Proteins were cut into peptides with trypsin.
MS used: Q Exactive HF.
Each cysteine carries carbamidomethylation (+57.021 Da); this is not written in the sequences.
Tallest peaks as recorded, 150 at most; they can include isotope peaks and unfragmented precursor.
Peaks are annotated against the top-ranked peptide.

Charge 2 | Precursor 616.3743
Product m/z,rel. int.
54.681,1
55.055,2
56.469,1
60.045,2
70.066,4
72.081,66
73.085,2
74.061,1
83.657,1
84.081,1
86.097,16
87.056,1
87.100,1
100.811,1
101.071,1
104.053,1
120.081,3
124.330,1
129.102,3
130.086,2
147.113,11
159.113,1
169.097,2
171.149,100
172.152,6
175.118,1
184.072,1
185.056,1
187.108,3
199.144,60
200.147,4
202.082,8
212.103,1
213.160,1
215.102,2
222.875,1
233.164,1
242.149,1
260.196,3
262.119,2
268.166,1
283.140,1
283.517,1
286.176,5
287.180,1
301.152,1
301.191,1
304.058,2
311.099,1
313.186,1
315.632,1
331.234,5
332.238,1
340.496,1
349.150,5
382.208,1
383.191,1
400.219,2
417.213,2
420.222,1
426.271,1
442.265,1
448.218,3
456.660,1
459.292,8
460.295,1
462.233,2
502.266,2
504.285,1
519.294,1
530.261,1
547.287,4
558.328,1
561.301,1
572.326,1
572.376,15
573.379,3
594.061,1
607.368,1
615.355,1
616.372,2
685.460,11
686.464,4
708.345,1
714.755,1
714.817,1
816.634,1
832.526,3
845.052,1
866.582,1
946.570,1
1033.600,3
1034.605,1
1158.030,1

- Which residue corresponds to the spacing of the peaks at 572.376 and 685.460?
  The spacing comes out at 113.084. That corresponds to leucine or isoleucine (L/I), residue mass 113.084.

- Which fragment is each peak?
  60.045 [immonium S], 72.081 [immonium V], 73.085 [immonium V iso1], 84.081 [immonium K-NH3], 86.097 [immonium L/I], 87.056 [immonium N], 87.100 [immonium L/I iso1], 101.071 [immonium Q], 120.081 [immonium F], 129.102 [y1-H2O], 130.086 [y1-NH3], 147.113 [y1], 159.113 [internal VS-CO], 169.097 [internal VS-H2O], 171.149 [a2], 172.152 [a2 iso1], 184.072 [internal SN-H2O], 187.108 [internal VS], 199.144 [b2], 200.147 [b2 iso1], 202.082 [internal SN], 242.149 [internal IQ], 260.196 [y2], 262.119 [internal NF], 268.166 [b3-H2O], 283.140 [internal VSN-H2O], 286.176 [b3], 287.180 [b3 iso1], 301.152 [internal VSN], 313.186 [internal IQA], 331.234 [y3], 332.238 [y3 iso1], 349.150 [internal SNF], 382.208 [b4-H2O], 383.191 [b4-NH3], 400.219 [b4], 426.271 [internal IIQA], 442.265 [y4-NH3], 448.218 [internal VSNF], 459.292 [y4], 460.295 [y4 iso1], 462.233 [internal SNFI], 519.294 [a5], 530.261 [b5-NH3], 547.287 [b5], 558.328 [y10-NH3++], 572.376 [y5], 573.379 [y5 iso1], 607.368 [precursor-H2O++], 616.372 [precursor++], 685.460 [y6], 686.464 [y6 iso1], 832.526 [y7], 946.570 [y8], 1033.600 [y9], 1034.605 [y9 iso1]

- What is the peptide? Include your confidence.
  - VVSNFIIQALK (high, 99%)

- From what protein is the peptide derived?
  UDP-glucuronic acid decarboxylase 1 (CNAG_03322, J9VQK9), residues 272 to 282.

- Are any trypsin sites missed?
  None present.